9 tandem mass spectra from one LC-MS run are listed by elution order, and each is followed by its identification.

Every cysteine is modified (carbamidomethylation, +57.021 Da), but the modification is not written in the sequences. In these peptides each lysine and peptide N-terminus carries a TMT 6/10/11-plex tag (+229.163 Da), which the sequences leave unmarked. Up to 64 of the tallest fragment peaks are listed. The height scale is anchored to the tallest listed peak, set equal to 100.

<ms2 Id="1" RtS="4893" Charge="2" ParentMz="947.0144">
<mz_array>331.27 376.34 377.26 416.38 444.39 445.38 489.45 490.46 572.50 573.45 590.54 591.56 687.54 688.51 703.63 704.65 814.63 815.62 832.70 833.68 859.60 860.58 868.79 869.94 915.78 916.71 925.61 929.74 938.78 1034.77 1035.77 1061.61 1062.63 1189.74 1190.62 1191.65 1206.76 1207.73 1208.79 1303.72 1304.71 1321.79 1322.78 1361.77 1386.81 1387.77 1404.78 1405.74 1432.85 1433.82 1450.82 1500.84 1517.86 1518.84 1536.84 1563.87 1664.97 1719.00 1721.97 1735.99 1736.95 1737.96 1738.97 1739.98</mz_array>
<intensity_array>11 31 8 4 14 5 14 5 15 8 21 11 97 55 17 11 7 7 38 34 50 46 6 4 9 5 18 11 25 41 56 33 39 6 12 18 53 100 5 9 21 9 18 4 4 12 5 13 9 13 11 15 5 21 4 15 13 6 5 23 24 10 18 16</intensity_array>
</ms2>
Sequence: TIQDGDSDELTIK
Estimated probability: 0.99
Peak annotations:
mz,ion
331.27,b(1)+
376.34,y(1)+
377.26,y(1)+ iso1
416.38,a(2)+
444.39,b(2)+
445.38,b(2)+ iso1
489.45,y(2)+
490.46,y(2)+ iso1
572.50,b(3)+
590.54,y(3)+
591.56,y(3)+ iso1
687.54,b(4)+
688.51,b(4)+ iso1
703.63,y(4)+
814.63,y(5)-H2O+
815.62,y(5)-NH3+
832.70,y(5)+
859.60,b(6)+
1034.77,y(7)+
1061.61,b(8)+
1189.74,y(9)-NH3+
1190.62,b(9)+
1206.76,y(9)+
1303.72,b(10)+
1304.71,y(10)-NH3+
1321.79,y(10)+
1386.81,b(11)-H2O+
1387.77,b(11)-NH3+
1404.78,b(11)+
1432.85,y(11)-NH3+
1500.84,b(12)-NH3+
1517.86,b(12)+

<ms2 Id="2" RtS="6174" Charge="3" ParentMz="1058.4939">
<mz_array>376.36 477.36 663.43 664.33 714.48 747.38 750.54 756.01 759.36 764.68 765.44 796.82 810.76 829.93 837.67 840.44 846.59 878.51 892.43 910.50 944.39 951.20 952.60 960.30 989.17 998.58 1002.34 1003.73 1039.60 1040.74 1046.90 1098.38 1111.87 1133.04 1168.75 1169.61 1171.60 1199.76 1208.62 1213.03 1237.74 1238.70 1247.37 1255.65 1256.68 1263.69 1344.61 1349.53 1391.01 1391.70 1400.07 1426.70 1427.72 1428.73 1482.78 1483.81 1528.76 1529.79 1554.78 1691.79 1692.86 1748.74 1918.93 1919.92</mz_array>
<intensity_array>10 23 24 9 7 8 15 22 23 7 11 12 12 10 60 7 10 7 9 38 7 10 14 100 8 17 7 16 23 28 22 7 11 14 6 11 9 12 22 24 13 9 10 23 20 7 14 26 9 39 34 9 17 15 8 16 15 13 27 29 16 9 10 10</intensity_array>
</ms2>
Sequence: M[+15.9949]SATGFEETDLTYQVSESDSSGETK
Estimated probability: 0.99
Peak annotations:
mz,ion
376.36,y(1)+
477.36,y(2)+
663.43,y(4)+
664.33,y(4)+ iso1
714.48,b(11)++
750.54,y(5)+
756.01,b(12)-H2O++
837.67,b(13)-H2O++ or y(6)+
840.44,b(6)+
846.59,b(13)++
910.50,b(14)++
951.20,b(15)-H2O++
952.60,y(7)+
960.30,b(15)++
1003.73,b(16)++
1039.60,y(8)+
1098.38,b(8)+
1111.87,b(18)++
1168.75,y(9)+
1171.60,a(9)+
1213.03,b(20)++
1247.37,b(21)-H2O++
1255.65,y(10)+
1256.68,y(10)+ iso1
1349.53,b(23)++
1400.07,b(24)++
1427.72,b(11)+
1428.73,b(11)+ iso1
1482.78,y(12)+
1528.76,b(12)+
1529.79,b(12)+ iso1
1691.79,b(13)+
1692.86,b(13)+ iso1
1918.93,b(15)+
1919.92,b(15)+ iso1

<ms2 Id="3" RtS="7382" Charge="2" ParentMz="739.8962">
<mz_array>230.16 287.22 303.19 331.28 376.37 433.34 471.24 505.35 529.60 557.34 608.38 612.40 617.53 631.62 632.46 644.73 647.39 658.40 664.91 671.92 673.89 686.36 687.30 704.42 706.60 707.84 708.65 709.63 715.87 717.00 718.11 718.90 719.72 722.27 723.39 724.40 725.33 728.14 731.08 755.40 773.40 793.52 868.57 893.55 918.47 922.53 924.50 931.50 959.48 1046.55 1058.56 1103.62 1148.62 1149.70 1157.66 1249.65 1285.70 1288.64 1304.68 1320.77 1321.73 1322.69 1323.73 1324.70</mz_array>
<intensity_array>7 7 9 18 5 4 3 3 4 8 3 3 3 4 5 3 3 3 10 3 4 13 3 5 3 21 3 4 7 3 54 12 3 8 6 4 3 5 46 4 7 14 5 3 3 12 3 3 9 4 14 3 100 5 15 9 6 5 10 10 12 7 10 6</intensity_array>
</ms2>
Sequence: TPEESWVVFR
Estimated probability: 0.99
Peak annotations:
mz,ion
303.19,a(1)+
331.28,b(1)+
557.34,b(3)+
658.40,a(4)+
686.36,b(4)+
687.30,b(4)+ iso1
731.08,precursor-H2O++
755.40,b(5)-H2O+
773.40,b(5)+
793.52,y(6)+
922.53,y(7)+
931.50,a(6)+
959.48,b(6)+
1058.56,b(7)+
1148.62,y(9)+
1149.70,y(9)+ iso1
1157.66,b(8)+
1304.68,b(9)+

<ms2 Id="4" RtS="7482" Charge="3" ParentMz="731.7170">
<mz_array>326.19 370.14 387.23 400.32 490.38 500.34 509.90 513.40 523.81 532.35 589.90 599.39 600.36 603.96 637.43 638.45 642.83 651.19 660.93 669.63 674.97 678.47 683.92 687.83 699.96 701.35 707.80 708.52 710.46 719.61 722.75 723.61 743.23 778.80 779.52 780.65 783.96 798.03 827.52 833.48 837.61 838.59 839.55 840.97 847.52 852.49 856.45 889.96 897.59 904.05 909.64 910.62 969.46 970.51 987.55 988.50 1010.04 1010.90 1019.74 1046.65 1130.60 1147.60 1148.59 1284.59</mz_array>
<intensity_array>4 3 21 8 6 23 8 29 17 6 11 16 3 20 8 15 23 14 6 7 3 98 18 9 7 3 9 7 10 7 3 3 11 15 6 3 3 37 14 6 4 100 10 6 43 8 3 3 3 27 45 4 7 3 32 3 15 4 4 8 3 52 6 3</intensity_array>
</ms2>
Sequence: GIIPLDAHCCVEVLPDR
Estimated probability: 0.99
Peak annotations:
mz,ion
387.23,y(3)+
400.32,b(2)+
500.34,y(4)+
513.40,b(3)+
523.81,b(8)++
599.39,y(5)+
600.36,y(5)+ iso1
603.96,b(9)++
642.83,y(10)++
678.47,y(11)++
683.92,b(10)++
710.46,y(6)-H2O+
723.61,b(5)+
798.03,b(12)++
827.52,y(7)+
838.59,b(6)+
839.55,b(6)+ iso1
840.97,y(14)++
847.52,b(13)++
897.59,y(15)++
904.05,b(14)++
909.64,b(7)+
910.62,b(7)+ iso1
987.55,y(8)+
988.50,y(8)+ iso1
1010.04,b(16)++
1046.65,b(8)+
1130.60,y(9)-NH3+
1147.60,y(9)+
1148.59,y(9)+ iso1
1284.59,y(10)+

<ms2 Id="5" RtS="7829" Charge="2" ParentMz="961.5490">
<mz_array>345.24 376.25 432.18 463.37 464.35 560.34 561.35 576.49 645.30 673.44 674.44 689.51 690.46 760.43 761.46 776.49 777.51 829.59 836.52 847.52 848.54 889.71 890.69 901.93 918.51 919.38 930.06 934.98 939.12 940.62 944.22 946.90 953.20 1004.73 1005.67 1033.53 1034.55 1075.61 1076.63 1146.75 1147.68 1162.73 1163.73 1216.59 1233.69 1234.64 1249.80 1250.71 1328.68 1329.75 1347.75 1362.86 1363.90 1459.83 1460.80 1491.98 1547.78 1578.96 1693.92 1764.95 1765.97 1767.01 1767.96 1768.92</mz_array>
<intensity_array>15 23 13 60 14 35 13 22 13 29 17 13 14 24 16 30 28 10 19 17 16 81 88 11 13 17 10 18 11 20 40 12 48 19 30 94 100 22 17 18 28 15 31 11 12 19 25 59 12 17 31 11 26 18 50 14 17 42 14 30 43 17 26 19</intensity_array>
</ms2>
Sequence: DSQLSSADLSLISK
Estimated probability: 0.99
Peak annotations:
mz,ion
345.24,b(1)+
376.25,y(1)+
432.18,b(2)+
463.37,y(2)+
464.35,y(2)+ iso1
560.34,b(3)+
561.35,b(3)+ iso1
576.49,y(3)+
673.44,b(4)+
689.51,y(4)+
760.43,b(5)+
776.49,y(5)+
829.59,b(6)-H2O+
847.52,b(6)+
889.71,y(6)+
918.51,b(7)+
1004.73,y(7)+
1033.53,b(8)+
1075.61,y(8)+
1076.63,y(8)+ iso1
1146.75,b(9)+
1162.73,y(9)+
1216.59,b(10)-NH3+
1233.69,b(10)+
1249.80,y(10)+
1328.68,b(11)-H2O+
1329.75,b(11)-NH3+
1362.86,y(11)+
1459.83,b(12)+

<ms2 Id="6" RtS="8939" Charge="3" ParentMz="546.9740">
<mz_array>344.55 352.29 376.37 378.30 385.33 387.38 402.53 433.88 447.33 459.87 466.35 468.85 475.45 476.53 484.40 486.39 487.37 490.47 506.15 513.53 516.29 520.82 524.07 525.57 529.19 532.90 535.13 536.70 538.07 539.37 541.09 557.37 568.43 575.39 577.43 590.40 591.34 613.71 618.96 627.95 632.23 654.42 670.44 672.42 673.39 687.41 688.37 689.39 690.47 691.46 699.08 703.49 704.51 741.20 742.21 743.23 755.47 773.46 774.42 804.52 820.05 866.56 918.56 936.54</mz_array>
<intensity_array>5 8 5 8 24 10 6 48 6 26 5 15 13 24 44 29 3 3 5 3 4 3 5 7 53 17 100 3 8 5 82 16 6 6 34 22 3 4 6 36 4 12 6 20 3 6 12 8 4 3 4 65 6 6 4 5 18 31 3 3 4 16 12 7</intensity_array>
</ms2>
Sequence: VFNIYTDATPLR
Estimated probability: 0.99
Peak annotations:
mz,ion
352.29,b(4)++
378.30,y(7)-H2O++
385.33,y(3)+
387.38,y(7)++
433.88,b(5)++
459.87,y(8)-H2O++
468.85,y(8)++
475.45,b(6)-H2O++
484.40,b(6)++
486.39,y(4)+
487.37,y(4)+ iso1
532.90,b(7)-H2O++
539.37,y(5)-H2O+
541.09,precursor-H2O+++
557.37,y(5)+
577.43,b(8)++
590.40,b(3)+
591.34,b(3)+ iso1
627.95,b(9)++
654.42,y(6)-H2O+
672.42,y(6)+
673.39,y(6)+ iso1
703.49,b(4)+
704.51,b(4)+ iso1
755.47,y(7)-H2O+
773.46,y(7)+
774.42,y(7)+ iso1
866.56,b(5)+
918.56,y(8)-H2O+
936.54,y(8)+

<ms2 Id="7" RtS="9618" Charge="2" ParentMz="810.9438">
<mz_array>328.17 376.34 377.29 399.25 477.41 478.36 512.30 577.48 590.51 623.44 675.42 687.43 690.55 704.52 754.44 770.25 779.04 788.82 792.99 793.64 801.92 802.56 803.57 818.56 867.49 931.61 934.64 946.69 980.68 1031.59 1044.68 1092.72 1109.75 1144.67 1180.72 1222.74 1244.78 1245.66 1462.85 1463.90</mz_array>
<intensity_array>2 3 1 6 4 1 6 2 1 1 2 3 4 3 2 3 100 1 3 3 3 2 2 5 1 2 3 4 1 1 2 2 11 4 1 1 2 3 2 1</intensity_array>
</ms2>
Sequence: FTVLLMPNGPM[+15.9949]R
Estimated probability: 0.90
Peak annotations:
mz,ion
577.48,b(3)+
687.43,y(6)+
690.55,b(4)+
818.56,y(7)+
934.64,b(6)+
1044.68,y(9)+

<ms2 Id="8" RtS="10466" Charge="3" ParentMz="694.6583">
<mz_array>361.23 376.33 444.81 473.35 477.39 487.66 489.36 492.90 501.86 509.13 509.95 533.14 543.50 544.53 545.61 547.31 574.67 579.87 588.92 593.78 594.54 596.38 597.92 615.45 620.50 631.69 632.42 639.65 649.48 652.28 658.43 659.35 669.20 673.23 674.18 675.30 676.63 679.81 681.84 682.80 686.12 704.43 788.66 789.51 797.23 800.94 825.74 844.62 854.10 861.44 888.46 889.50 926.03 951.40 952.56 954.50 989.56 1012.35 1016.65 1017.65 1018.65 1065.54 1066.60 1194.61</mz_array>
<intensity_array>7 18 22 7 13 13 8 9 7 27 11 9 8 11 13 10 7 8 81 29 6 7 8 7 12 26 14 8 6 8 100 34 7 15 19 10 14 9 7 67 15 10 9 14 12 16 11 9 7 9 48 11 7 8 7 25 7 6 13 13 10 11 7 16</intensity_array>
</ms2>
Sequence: ELWSSCTTPDEWWR
Estimated probability: 0.99
Peak annotations:
mz,ion
361.23,y(2)+
444.81,y(6)++
547.31,y(3)+
588.92,b(8)-H2O++
597.92,b(8)++
658.43,b(3)+
659.35,b(3)+ iso1
669.20,y(10)++
861.44,b(12)++
888.46,y(6)+
889.50,y(6)+ iso1
954.50,b(13)++
989.56,y(7)+
1194.61,b(8)+

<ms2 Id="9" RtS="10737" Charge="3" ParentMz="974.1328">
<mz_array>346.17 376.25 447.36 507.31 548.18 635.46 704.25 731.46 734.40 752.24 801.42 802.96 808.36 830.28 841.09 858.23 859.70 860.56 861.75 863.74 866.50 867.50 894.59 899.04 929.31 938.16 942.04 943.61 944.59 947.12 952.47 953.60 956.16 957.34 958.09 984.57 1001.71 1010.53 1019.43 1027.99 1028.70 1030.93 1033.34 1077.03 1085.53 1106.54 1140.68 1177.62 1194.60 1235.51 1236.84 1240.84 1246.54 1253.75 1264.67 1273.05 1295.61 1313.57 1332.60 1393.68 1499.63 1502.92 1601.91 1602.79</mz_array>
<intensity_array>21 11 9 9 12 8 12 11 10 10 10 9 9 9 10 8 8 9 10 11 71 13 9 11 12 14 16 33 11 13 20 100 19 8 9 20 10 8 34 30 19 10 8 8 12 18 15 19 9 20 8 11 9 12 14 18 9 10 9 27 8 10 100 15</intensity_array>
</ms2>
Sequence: SLNCSGEEASESLM[+15.9949]NLSPFDMK
Estimated probability: 0.90
Peak annotations:
mz,ion
376.25,y(1)+
507.31,y(2)+
866.50,y(5)+
867.50,y(5)+ iso1
899.04,y(14)-H2O++
953.60,y(6)+
984.57,b(16)++
1019.43,b(17)-H2O++
1027.99,b(17)++
1106.54,b(8)+
1177.62,b(9)+
1246.54,b(10)-H2O+ or y(20)++
1264.67,b(10)+
1273.05,b(21)++
1393.68,b(11)+

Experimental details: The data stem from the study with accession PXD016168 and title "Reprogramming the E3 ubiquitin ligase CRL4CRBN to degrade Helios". The material is from Homo sapiens. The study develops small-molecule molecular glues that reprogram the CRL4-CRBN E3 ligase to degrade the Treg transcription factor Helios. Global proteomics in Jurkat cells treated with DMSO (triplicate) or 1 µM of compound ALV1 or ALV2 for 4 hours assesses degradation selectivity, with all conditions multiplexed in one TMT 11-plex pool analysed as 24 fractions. Conditions of this sample: run type: fraction series; strain: Jurkat; material: cells; health: T-cell acute lymphoblastic leukemia cell line; time: 4 hours; tmt channels: vehicle (DMSO) x3, ALV1 1 µM, ALV2 1 µM; fraction: 10. enzyme=trypsin. Which instrument and fragmentation? Orbitrap Fusion Lumos and CID. Fragment masses are of low resolution, good to about 0.5 m/z.